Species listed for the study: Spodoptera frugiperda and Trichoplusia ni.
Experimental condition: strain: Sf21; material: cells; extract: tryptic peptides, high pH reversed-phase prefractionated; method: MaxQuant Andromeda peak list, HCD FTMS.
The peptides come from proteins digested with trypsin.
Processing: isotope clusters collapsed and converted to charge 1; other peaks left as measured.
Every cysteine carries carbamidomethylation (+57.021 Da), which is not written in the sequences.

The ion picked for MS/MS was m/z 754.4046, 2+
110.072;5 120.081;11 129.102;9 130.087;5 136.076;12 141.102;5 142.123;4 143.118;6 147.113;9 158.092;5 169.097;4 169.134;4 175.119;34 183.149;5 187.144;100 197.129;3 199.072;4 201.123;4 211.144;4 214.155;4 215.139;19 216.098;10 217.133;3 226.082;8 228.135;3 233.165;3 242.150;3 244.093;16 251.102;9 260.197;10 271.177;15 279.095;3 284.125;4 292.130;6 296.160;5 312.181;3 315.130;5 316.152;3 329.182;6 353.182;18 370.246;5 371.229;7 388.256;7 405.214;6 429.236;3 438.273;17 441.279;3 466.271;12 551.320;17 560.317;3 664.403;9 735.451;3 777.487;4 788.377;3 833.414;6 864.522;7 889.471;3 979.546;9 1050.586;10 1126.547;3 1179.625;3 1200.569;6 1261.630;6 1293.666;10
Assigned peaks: 147.11 = y1+ +K, 260.20 = y2+ +L, 388.26 = y3+ +Q, 551.32 = y4+ +Y, 664.40 = y5+ +L, 777.49 = y6+ +L, 864.52 = y7+ +S, 979.55 = y8+ +D, 1050.59 = y9+ +A, 1179.63 = y10+ +E, 1293.67 = y11+ +N, 215.14 = b2+ +TI, 329.18 = b3+ +N, 129.10 = y1-H2O+, 130.09 = y1-NH3+, 370.25 = y3-H2O+, 371.23 = y3-NH3+, 197.13 = b2-H2O+, 187.14 = a2+, 201.12 = int SL, 214.16 = int QL-CO, 216.10 = int NE-CO, 226.08 = int NE-H2O, 228.14 = int IN, 242.15 = int QL, 244.09 = int NE, 292.13 = int YQ, 315.13 = int NEA, 316.15 = int DSL, 405.21 = int LYQ, 429.24 = int DSLL, 136.08 = immonium Y
Match: TINEADSLLYQLK (99%)
PTMs: none
Elemental formula: C67H110N16O23
Monoisotopic mass: 1506.7930 Da
Intensity explained: 60%
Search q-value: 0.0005
Precursor neutral mass: 1506.795 Da
Order not fixed by the main ion series: T1-I2